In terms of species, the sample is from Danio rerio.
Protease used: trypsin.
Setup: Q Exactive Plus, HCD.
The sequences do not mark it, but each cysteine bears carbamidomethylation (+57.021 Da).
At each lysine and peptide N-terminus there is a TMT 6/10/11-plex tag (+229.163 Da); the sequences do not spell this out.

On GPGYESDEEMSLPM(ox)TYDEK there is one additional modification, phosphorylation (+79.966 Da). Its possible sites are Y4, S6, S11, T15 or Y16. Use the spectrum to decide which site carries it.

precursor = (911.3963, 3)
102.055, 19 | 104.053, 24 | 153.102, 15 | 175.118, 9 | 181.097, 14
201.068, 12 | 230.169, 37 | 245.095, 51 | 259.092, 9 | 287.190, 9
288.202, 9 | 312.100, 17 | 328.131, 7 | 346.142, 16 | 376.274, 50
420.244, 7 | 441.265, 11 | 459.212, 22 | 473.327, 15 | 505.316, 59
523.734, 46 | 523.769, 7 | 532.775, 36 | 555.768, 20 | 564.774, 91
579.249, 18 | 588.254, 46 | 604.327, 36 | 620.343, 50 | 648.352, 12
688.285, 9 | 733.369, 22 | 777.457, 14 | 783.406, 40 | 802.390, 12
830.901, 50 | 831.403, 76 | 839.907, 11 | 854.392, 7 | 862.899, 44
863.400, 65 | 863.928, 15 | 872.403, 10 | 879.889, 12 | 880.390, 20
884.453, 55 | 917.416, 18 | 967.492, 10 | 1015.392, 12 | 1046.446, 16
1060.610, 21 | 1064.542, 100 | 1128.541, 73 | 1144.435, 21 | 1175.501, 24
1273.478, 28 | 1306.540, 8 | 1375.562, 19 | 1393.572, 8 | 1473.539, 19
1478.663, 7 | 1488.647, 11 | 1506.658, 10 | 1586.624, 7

The peptide is GPGYES(ph)DEEMSLPM(ox)TYDEK, with the modification on S6. What is seen for b4 at 604.327 and b5 at 733.369 fits S6 and does not fit Y4. S6 fits b7 at 1015.392, b8 at 1144.435 and b9 at 1273.478; the alternative, S11, fails to. The observation of y7++ at 564.774, y5 at 884.453 and y7 at 1128.541 is consistent with S6 and inconsistent with T15.

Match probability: 0.99
Identified fragments: imm(E) (102.06), imm(M) (104.05), tag ion (230.17), PM(ox) internal (245.10), EE internal (259.09), b1 (287.19), PM(ox)T-H2O internal (328.13), PM(ox)T internal (346.14), y1 (376.27), b3 (441.27), y2 (505.32), y7-CH4SO++ (532.78), y7-H2O++ (555.77), y7++ (564.77), b4 (604.33), y3 (620.34), b5 (733.37), y4 (783.41), b6-H3PO4 (802.39), y5 (884.45), b7-H3PO4 (917.42), y6-CH4SO (967.49), b7 (1015.39), y7-CH4SO (1064.54), y7 (1128.54), b8 (1144.44), b9-H3PO4 (1175.50), b9 (1273.48), b10-H3PO4 (1306.54), b11-H3PO4 (1393.57), b11-H2O (1473.54), b12-H3PO4 (1506.66), b12-H2O (1586.62)